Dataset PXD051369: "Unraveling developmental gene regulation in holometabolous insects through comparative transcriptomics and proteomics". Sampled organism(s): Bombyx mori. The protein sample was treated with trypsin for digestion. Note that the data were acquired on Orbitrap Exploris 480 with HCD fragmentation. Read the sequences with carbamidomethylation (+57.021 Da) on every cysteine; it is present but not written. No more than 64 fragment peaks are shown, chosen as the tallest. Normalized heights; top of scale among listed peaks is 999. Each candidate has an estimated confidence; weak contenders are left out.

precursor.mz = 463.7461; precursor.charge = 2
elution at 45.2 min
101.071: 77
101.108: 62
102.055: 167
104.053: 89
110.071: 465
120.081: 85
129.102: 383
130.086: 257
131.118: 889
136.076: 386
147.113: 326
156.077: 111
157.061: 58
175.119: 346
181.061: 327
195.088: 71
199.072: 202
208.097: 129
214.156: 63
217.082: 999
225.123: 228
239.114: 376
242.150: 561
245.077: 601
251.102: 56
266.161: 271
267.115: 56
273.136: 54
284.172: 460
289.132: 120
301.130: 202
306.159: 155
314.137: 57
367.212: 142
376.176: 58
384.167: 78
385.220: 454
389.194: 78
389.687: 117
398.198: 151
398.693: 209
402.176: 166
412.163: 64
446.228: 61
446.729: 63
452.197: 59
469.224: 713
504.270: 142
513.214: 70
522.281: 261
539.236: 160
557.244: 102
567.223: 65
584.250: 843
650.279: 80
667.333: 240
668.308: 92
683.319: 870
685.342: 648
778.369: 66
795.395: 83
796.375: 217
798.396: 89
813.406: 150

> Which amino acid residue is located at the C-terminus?
Lysine (K)

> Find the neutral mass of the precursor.
The neutral mass is 925.478 Da, from (m/z − 1.00728) × 2.

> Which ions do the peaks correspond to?
147.113: y1+ +K, 284.172: y2+ +H, 385.220: y3+ +T, 522.281: y4+ +H, 685.342: y5+ +Y, 813.406: y6+ +Q, 242.150: b2+ +LQ, 129.102: y1-H2O+, 130.086: y1-NH3+, 266.161: y2-H2O+, 367.212: y3-H2O+, 504.270: y4-H2O+, 667.333: y5-H2O+, 795.395: y6-H2O+, 796.375: y6-NH3+, 398.198: y6-H2O++, 398.693: y6-NH3++, 225.123: b2-NH3+, 214.156: a2+, 376.176: int. HTH, 384.167: int. YHT-H2O, 402.176: int. YHT, 539.236: int. YHTH, 101.071: imm(Q), 101.108: imm(K), 110.071: imm(H), 136.076: imm(Y)

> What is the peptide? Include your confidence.
1. LQYHTHK (99%)